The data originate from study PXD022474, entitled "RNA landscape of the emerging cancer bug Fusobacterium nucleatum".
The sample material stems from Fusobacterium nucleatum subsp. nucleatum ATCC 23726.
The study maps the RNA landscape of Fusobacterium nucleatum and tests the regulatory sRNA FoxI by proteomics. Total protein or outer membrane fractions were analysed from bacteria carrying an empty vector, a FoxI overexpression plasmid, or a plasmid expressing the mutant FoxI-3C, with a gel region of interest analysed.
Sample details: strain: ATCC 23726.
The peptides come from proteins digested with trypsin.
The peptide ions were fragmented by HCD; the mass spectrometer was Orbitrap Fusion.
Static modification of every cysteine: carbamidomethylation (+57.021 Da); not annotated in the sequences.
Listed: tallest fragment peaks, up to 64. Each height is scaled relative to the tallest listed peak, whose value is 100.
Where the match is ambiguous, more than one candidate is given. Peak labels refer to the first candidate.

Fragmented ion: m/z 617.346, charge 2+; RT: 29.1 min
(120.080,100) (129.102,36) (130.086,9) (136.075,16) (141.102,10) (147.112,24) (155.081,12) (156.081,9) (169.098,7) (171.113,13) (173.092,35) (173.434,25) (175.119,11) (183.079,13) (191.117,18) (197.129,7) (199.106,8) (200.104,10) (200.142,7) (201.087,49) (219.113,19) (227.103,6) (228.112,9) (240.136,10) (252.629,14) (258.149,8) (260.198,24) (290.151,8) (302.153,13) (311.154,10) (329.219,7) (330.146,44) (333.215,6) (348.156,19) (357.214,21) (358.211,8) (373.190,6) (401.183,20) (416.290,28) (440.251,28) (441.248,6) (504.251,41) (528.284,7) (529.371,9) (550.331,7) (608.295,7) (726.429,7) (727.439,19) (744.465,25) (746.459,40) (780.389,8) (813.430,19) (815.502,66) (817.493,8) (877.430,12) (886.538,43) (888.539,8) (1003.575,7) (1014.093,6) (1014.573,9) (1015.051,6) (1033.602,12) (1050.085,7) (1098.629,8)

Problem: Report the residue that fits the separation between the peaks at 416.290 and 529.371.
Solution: The separation is 113.081, consistent with leucine or isoleucine (L/I) at residue mass 113.084.

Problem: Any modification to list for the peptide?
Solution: None to report.

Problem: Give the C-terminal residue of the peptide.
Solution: Residue: lysine (K).

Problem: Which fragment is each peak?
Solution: 147.112 = y1+, 260.198 = y2+, 416.290 = y4+, 529.371 = y5+, 744.465 = y7+, 815.502 = y8+, 886.538 = y9+, 1033.602 = y10+, 201.087 = b2+, 348.156 = b3+, 129.102 = y1-H2O+, 130.086 = y1-NH3+, 727.439 = y7-NH3+, 183.079 = b2-H2O+, 330.146 = b3-H2O+, 401.183 = b4-H2O+, 173.092 = a2+, 171.113 = int(LG), 191.117 = int(AF-CO), 200.104 = int(AQ), 219.113 = int(AF), 290.151 = int(AFA), 357.214 = int(SLGV), 120.080 = imm(F)

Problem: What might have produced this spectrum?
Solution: EAFAAQSLGVIK (confidence 99%)

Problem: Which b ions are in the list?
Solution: b2 and b3.

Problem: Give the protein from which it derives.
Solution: Acetyl-CoA C-acetyltransferase (atoB, D5RE94), residues 318 to 329.

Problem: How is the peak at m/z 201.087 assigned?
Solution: m/z 201.087 corresponds to b2+, i.e. the first 2 residues (EA), charge 1+.

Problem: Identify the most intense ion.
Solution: m/z 120.080 represents imm(F), namely the immonium ion of phenylalanine.